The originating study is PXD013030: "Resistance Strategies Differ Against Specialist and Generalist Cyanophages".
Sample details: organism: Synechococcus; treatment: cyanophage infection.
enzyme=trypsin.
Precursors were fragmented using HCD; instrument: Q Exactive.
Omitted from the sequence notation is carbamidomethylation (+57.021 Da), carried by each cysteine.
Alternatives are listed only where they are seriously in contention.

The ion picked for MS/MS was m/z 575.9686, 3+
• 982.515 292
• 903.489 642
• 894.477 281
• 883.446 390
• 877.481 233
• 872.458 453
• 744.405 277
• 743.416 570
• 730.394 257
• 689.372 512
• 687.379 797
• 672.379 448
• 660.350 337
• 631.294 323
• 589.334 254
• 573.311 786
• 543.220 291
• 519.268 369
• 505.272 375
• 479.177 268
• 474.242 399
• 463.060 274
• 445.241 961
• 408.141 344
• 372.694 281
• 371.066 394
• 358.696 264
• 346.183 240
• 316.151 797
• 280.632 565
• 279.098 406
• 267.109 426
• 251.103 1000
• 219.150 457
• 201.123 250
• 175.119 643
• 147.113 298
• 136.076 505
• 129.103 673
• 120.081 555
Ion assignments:
  147.11 y1
  445.24 y5
  689.37 y7
  883.45 y9
  982.52 y10
  730.39 y15²⁺
  267.11 b2
  280.63 b5²⁺
  631.29 b6
  316.15 b6²⁺
  372.69 b7²⁺
  519.27 b10²⁺
  129.10 y1-H2O
Matches:
  HEVGHAIVGHLMPGGSK: 99%
Modified residues: none | Molecular formula: C75H120N24O21S | Monoisotopic mass: 1724.8781 Da | Error: +3.4 ppm | Intensity explained: 34% | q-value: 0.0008 | Cleavage: one end was not made by the enzyme